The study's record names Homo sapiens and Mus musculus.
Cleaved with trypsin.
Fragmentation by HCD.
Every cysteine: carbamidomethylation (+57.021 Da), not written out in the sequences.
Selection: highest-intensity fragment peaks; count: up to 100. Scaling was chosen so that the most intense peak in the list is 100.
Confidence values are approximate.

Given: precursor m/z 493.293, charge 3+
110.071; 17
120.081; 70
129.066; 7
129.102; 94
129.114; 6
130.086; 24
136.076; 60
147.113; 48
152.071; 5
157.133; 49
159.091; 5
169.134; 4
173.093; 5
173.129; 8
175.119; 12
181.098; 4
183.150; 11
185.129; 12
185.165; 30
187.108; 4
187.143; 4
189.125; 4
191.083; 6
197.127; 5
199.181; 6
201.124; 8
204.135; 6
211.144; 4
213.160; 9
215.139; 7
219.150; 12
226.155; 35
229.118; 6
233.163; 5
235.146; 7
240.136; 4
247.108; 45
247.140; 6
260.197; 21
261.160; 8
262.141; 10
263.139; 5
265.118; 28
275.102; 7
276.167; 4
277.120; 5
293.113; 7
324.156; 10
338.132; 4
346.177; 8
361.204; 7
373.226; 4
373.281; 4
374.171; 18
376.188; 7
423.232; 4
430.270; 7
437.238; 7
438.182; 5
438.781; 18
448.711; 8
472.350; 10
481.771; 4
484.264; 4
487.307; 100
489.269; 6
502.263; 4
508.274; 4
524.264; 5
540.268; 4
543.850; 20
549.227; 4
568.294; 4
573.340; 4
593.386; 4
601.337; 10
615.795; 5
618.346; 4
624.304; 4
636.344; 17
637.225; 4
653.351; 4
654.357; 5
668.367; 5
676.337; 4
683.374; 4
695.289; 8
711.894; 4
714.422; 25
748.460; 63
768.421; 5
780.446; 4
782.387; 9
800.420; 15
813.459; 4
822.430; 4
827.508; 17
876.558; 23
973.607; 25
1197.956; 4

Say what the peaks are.
147.113 = y1 | 260.197 = y2 | 373.281 = y3 | 187.143 = y3++ | 472.350 = y4 | 748.460 = y6 | 876.558 = y7 | 438.781 = y7++ | 973.607 = y8 | 487.307 = y8++ | 543.850 = y9++ | 593.386 = y10++ | 293.113 = b2 | 129.102 = y1-H2O | 130.086 = y1-NH3 | 430.270 = y7-NH3++ | 275.102 = b2-H2O | 374.171 = b3-H2O | 265.118 = a2 | 183.150 = int LP-CO | 185.165 = int VL-CO | 201.124 = int EV-CO | 211.144 = int LP | 213.160 = int VL | 226.155 = int PK | 229.118 = int EV | 235.146 = int YV-CO | 263.139 = int YV | 277.120 = int FE | 373.226 = int PKF | 376.188 = int FEV | 489.269 = int FEVI | 502.263 = int PKFE | 601.337 = int PKFEV | 714.422 = int PKFEVI | 120.081 = imm F | 136.076 = imm Y

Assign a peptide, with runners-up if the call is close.
EYVLPKFEVIIK
Estimated confidence: 99%